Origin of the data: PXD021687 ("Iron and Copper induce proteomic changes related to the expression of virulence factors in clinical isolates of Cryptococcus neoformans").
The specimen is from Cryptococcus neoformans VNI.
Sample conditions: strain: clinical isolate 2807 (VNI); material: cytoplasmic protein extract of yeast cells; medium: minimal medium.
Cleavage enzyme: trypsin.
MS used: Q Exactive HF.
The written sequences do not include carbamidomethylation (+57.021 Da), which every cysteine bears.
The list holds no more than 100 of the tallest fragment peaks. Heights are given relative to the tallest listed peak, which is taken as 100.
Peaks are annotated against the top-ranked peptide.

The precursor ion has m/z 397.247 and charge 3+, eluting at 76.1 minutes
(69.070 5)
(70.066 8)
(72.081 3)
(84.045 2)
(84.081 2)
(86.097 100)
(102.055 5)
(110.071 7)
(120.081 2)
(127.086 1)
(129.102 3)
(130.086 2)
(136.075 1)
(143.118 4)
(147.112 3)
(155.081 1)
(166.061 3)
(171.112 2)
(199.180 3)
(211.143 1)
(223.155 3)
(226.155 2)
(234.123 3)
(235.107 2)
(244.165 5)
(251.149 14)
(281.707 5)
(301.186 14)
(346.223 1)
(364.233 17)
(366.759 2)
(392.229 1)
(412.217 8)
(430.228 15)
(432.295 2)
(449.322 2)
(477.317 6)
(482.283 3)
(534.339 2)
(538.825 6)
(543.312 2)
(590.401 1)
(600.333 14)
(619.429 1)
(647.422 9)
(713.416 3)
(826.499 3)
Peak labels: 147.112 is y1, 244.165 is y2, 301.186 is y3, 430.228 is y4, 543.312 is y5, 600.333 is y6, 713.416 is y7, 826.499 is y8, 482.283 is y9 2+, 538.825 is y10 2+, 364.233 is b3, 477.317 is b4, 590.401 is b5, 647.422 is b6, 129.102 is y1-H2O, 130.086 is y1-NH3, 226.155 is y2-H2O, 412.217 is y4-H2O, 346.223 is b3-H2O, 199.180 is a2, 449.322 is a4, 619.429 is a6, 127.086 is int GP-CO, 143.118 is int LG-CO, 155.081 is int GP, 171.112 is int LG, 223.155 is int LH-CO, 251.149 is int LH, 70.066 is imm P, 84.045 is imm E-H2O, 84.081 is imm K-NH3, 86.097 is imm L/I, 102.055 is imm E, 110.071 is imm H
Rank 1: ILHLLGIEGPK, probability 99%
Modifications: none | Chemical formula: C56H96N14O14 | Calculated monoisotopic mass: 1188.7230 Da | Share of listed intensity explained: 89% | Bonds covered: 10 of 10 | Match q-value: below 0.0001 | From protein: Coatomer subunit gamma (CNAG_01274, J9VKU6) | Taxon: Cryptococcus neoformans | Neutral mass: 1188.719 Da